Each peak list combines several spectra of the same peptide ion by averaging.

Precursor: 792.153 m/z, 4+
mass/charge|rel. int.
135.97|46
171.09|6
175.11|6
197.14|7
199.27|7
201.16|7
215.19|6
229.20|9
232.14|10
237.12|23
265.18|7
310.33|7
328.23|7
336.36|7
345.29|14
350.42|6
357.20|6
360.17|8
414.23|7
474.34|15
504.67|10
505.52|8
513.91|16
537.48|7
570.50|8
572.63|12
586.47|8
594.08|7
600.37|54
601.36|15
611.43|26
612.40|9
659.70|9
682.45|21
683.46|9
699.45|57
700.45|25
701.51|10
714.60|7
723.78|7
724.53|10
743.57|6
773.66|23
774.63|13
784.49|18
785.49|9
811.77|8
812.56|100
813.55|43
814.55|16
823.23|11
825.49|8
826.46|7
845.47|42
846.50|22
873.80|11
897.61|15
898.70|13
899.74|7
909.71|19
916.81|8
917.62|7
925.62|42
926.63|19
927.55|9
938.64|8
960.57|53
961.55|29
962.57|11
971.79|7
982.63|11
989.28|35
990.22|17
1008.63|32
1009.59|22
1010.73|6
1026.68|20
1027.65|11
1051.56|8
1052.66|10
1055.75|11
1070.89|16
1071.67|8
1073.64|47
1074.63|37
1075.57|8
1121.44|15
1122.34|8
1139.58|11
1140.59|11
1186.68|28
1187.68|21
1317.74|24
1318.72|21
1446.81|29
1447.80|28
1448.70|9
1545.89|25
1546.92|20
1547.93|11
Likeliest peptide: VRDNDVLLTYGSSTVVEMILDYAHELGR
Confidence: almost certain, 99%
Chemical formula: C138H221N37O46S
Monoisotopic mass: 3164.5812 Da
Share of listed intensity explained: 68%
Stretches of unproven order: V1-D5, G11-S13, T14-V15
Peaks accounted for: 812.56 b7 | 699.45 b6 | 600.37 b5 | 960.57 y8 | 1073.64 y9 | 813.55 b7 13C | 925.62 b8 | 845.47 y7 | 1074.63 y9 13C | 989.28 y18(2+) | 1008.63 b9-18 | 1446.81 y12 | 961.55 y8 13C | 1186.68 y10 | 1447.80 y12 13C | 611.43 y5 | 1545.89 y13 | 700.45 b6 13C | 1317.74 y11 | 773.66 y13(2+) | 846.50 y7 13C | 1187.68 y10 13C | 1318.72 y11 13C | 682.45 y6 | 1546.92 y13 13C | 1026.68 b9 | 926.63 b8 13C | 784.49 a7 | 1070.89 y19(2+) | 513.91 b9(2+) | 897.61 a8 | 1121.44 y20(2+) | 601.36 b5 13C | 474.34 y4 | 345.29 y3 | 1027.65 b9 13C | 823.23 y14(2+) or y22(3+) | 873.80 y15(2+) | 232.14 y2 | 659.70 y11(2+) or y18(3+) | 683.46 y6 13C | 612.40 y5 13C | 537.48 y9(2+) | 594.08 y10(2+) | 328.23 y3-17 | 350.42 b6(2+) | 215.19 y2-17 | 175.11 y1

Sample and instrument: Species sampled: Zea mays. Dissociation method: HCD. Low-resolution MS/MS; allow 0.5 m/z on fragment masses.